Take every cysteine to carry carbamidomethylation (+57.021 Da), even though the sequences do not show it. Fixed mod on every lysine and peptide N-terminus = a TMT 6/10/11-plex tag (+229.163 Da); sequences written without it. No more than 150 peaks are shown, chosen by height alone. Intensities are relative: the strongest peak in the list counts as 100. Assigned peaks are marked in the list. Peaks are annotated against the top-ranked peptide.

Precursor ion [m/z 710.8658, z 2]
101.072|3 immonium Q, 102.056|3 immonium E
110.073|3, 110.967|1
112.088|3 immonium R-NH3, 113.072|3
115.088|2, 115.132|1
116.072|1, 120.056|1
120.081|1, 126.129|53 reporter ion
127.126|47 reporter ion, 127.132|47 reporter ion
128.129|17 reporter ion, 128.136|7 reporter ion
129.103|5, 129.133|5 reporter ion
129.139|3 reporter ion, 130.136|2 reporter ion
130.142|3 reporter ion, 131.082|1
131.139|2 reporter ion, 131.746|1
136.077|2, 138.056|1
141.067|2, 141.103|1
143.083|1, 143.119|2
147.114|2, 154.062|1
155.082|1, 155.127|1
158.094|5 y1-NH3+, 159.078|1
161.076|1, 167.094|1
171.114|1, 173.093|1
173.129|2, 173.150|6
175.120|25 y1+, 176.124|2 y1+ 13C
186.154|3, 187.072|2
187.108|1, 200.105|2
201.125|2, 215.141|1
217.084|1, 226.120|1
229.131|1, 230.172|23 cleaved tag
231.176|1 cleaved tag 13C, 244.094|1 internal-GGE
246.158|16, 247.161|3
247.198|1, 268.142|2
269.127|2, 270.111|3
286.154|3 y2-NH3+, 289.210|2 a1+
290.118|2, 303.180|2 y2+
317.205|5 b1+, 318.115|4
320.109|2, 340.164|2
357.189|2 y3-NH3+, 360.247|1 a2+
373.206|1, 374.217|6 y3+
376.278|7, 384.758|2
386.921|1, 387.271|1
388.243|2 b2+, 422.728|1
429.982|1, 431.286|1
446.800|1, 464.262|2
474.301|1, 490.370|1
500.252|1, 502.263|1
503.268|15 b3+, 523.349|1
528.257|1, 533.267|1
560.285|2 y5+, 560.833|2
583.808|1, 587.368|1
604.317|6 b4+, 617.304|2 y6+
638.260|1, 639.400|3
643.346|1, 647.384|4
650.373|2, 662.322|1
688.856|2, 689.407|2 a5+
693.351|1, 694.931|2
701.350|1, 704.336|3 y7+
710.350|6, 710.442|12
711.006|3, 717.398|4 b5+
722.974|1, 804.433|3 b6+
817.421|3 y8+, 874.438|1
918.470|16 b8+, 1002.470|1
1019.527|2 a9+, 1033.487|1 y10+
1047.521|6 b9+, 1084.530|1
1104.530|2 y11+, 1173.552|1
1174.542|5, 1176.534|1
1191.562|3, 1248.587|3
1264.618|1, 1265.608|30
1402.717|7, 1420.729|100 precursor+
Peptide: SADTLSGGEAQR, near certain
Chemical formula: C54[13C]4H98N17[15N]O23; Monoisotopic mass: 1419.7157 Da; Precursor error: +1.0 ppm; Backbone bonds with an ion: 11 of 11; Source protein: UvrABC system protein A (uvrA1, Q0KEM1); Measured neutral mass: 1419.717 Da

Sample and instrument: Sample origin: Cupriavidus necator H16. Experimental condition: strain: H16; material: cells. Protease used: trypsin. The peptides were measured on Q Exactive. Peaks come from MaxQuant's processed lists, in which most multiply charged fragments are given as 1+.